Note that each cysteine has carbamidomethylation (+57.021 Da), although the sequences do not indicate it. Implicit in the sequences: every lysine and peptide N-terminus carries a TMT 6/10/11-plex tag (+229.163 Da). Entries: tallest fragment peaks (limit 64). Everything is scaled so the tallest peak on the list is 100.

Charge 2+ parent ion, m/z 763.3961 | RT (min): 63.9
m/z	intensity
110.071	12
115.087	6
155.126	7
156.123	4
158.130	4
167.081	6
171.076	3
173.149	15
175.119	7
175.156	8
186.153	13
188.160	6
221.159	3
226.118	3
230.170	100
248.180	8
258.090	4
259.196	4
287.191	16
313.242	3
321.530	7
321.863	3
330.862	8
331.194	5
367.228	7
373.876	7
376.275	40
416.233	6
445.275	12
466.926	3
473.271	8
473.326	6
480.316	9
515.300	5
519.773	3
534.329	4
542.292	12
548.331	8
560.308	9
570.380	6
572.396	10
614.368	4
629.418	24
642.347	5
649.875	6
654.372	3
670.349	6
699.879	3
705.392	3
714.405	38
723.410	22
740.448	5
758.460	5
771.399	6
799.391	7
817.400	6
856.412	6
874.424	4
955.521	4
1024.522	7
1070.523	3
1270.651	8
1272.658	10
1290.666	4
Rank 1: GWS[Phospho]QEGPVK
Estimated probability: 0.99
PTMs: phosphorylation on S3; Backbone bonds with an ion: 6 of 8; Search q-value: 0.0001; Protein: 182 kDa tankyrase-1-binding protein (TNKS1BP1, Q9C0C2); Protein positions: 219-227; Species: Homo sapiens; Residues whose order the peaks leave open: S3-Q4, P7-V8
Peak labels: 230.170 (intact tag) | 259.196 (a(1)) | 287.191 (b(1)) | 376.275 (y(1)) | 445.275 (a(2)) | 473.271 (b(2)) | 542.292 (b(3)-98) | 572.396 (y(3)) | 629.418 (y(4)) | 670.349 (b(4)-98) | 714.405 (prec-98^2) | 740.448 (y(5)-18) | 758.460 (y(5)) | 799.391 (b(5)-98) | 856.412 (b(6)-98)

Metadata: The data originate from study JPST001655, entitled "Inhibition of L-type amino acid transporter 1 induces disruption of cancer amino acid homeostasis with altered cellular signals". The sample was obtained from Homo sapiens. Sample details: material: biliary tract cancer cells; strain: KKU-100; time: 15 min; extract: Fe(III)-IMAC phosphopeptide enrichment. Proteolytic enzyme: trypsin. Recorded on Q Exactive.